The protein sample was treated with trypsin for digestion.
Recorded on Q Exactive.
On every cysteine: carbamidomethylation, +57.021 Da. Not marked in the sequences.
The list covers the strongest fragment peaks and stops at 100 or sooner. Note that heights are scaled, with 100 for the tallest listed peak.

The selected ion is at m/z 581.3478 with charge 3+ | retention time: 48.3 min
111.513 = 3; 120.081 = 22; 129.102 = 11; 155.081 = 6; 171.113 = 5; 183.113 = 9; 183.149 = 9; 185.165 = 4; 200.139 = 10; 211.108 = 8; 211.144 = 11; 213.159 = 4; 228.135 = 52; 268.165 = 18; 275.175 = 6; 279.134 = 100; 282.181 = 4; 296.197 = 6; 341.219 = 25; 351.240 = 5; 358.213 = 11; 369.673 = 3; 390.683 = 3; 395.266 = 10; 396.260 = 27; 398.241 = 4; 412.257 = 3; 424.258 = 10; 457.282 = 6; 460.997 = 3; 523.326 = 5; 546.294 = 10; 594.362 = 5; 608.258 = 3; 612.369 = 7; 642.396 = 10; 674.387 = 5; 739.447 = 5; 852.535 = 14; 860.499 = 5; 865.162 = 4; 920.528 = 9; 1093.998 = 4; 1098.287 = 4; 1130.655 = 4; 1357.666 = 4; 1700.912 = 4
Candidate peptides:
* LNLVATPLFVKPGIPY (high)
Molecular formula: C86H136N18O20
Calculated monoisotopic mass: 1741.0178 Da
Error: +2.1 ppm
Share of listed intensity explained: 72%
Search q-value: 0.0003
Marked peaks: 279.13 (y2), 228.14 (b2), 396.26 (internal-KPGI), 341.22 (b3), 120.08 (immonium F), 268.17 (internal-PGI), 211.14 (internal-PL), 358.21 (internal-PLF), 200.14 (a2), 546.29 (y5), 183.15 (internal-PL-CO), 920.53 (y8), 211.11 (b2-NH3), 612.37 (b6), 155.08 (internal-PG), 457.28 (internal-PLFV), 674.39 (y6), 594.36 (b6-H2O), 171.11 (internal-VA), 185.17 (internal-LV-CO), 398.24 (internal-NLVA), 1130.66 (y10), 213.16 (internal-LV)